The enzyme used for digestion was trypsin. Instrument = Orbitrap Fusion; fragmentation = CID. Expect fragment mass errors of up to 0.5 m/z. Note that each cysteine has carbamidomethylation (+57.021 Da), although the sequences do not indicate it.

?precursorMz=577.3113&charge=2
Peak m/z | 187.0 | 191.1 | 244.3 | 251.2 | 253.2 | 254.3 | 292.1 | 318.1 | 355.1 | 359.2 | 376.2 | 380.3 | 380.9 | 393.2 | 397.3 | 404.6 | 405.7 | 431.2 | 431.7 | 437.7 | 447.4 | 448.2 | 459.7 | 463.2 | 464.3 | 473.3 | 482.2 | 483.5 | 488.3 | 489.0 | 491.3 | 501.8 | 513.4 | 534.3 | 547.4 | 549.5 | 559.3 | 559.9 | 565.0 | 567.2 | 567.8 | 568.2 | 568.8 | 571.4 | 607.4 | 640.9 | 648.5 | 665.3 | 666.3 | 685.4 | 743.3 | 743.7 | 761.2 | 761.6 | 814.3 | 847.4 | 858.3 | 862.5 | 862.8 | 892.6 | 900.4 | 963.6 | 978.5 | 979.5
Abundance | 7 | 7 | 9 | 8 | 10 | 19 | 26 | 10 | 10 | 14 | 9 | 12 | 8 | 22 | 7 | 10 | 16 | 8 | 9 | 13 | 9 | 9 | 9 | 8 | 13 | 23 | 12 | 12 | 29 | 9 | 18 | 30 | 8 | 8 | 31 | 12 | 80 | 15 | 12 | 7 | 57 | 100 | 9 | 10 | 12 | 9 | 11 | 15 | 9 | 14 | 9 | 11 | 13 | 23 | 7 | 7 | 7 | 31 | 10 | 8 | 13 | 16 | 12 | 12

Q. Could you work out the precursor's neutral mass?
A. Applying (m/z − 1.00728) × 2 yields 1152.608 Da.

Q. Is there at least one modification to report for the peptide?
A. No modifications to list.

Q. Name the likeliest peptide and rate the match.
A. RPPPVTLTTGD [99%]

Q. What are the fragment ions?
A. 191.1 (y2); 254.3 (b2); 292.1 (y3); 393.2 (y4); 431.2 (b4-NH3); 448.2 (b4); 547.4 (b5); 568.2 (precursor-H2O²⁺); 607.4 (y6); 648.5 (b6); 761.6 (b7); 862.5 (b8); 900.4 (y9); 963.6 (b9); 979.5 (y10-H2O)